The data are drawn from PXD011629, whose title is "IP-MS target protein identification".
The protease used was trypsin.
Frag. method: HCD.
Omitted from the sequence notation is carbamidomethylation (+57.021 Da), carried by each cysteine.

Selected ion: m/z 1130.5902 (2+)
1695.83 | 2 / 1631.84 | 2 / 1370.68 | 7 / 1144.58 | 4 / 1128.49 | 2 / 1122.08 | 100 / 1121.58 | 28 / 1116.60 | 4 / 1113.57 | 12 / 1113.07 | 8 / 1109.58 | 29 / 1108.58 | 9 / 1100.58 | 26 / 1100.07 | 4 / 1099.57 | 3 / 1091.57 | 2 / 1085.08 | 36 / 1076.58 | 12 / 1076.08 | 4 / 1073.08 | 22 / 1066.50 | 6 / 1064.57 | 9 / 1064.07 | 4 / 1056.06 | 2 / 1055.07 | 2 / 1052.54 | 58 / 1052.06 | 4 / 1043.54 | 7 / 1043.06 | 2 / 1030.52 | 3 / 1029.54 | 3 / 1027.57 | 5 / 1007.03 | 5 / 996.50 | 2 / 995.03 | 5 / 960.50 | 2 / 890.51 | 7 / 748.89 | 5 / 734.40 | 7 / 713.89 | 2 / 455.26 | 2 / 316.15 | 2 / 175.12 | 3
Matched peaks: 175.12 y1; 734.40 y6; 890.51 y7; 1116.60 y9; 1073.08 y18^2+; 316.15 b3; 1144.58 b10; 1370.68 b12; 1043.54 b18^2+; 1099.57 y9-NH3; 713.89 y12-H2O^2+; 1064.07 y18-H2O^2+; 1064.57 y18-NH3^2+; 1121.58 parent-H2O^2+; 1122.08 parent-NH3^2+
Match: DSIVQLCTARPERPMAFLR (0.90)
Mods: only the fixed ones; Molecular formula: C97H162N30O28S2; Error: +1.9 ppm; Backbone bonds with an ion: 6 of 18; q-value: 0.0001; Taxon: Homo sapiens; Neutral mass: 2259.166 Da; Order not fixed by the main ion series: S2-I3, V4-R10, P11-E12, P14-L18